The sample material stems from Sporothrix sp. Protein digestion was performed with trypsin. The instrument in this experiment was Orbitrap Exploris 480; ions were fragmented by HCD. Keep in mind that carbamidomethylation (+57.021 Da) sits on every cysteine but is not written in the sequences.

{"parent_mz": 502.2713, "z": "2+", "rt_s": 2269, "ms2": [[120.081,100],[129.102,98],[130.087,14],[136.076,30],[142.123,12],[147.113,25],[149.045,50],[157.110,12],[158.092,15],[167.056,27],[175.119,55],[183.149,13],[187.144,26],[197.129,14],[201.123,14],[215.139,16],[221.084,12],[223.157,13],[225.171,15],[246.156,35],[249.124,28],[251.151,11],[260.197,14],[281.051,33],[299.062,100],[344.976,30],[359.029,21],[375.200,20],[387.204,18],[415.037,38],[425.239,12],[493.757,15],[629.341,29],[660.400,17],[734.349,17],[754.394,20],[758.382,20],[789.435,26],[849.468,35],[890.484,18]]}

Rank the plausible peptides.
RLPFDEAR (prob. 0.98)

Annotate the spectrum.
120.081 [imm F]; 157.110 [y1-H2O]; 158.092 [y1-NH3]; 175.119 [y1]; 246.156 [y2]; 375.200 [y3]; 493.757 [precursor-NH3++]; 629.341 [b5]; 734.349 [y6]; 758.382 [b6]

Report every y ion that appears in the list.
y1, y2, y3 and y6.